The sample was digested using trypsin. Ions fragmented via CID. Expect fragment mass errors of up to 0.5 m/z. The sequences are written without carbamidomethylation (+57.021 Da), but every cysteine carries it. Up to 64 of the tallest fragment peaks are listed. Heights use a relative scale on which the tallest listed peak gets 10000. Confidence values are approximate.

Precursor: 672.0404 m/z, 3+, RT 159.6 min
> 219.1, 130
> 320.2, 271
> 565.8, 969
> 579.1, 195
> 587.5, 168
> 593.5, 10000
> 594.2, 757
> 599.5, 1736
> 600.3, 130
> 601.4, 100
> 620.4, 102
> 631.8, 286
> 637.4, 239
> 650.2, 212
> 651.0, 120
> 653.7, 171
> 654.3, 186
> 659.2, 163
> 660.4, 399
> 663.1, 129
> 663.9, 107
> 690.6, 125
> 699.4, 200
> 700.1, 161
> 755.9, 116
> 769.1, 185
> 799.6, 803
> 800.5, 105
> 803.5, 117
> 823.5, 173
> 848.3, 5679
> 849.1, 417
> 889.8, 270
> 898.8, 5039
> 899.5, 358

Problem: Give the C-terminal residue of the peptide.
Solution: Lysine, written K.

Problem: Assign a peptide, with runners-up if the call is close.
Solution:
1) SMTPSLASAVEHLLLIFGK 0.99

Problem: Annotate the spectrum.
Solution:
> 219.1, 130 ?
> 320.2, 271 b3
> 565.8, 969 y16³⁺
> 579.1, 195 ?
> 587.5, 168 ?
> 593.5, 10000 y17-H2O³⁺
> 594.2, 757 ?
> 599.5, 1736 y17³⁺
> 600.3, 130 ?
> 601.4, 100 ?
> 620.4, 102 ?
> 631.8, 286 ?
> 637.4, 239 ?
> 650.2, 212 ?
> 651.0, 120 ?
> 653.7, 171 ?
> 654.3, 186 ?
> 659.2, 163 ?
> 660.4, 399 a7
> 663.1, 129 ?
> 663.9, 107 ?
> 690.6, 125 ?
> 699.4, 200 ?
> 700.1, 161 ?
> 755.9, 116 ?
> 769.1, 185 ?
> 799.6, 803 y15²⁺
> 800.5, 105 ?
> 803.5, 117 ?
> 823.5, 173 ?
> 848.3, 5679 y16²⁺
> 849.1, 417 ?
> 889.8, 270 ?
> 898.8, 5039 y17²⁺
> 899.5, 358 ?

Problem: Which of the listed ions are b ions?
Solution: b3.

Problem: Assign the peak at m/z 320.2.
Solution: m/z 320.2 corresponds to b3, i.e. the first 3 residues (SMT), charge 1+.

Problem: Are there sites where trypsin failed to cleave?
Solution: No.

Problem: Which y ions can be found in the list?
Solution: y15, y16 and y17.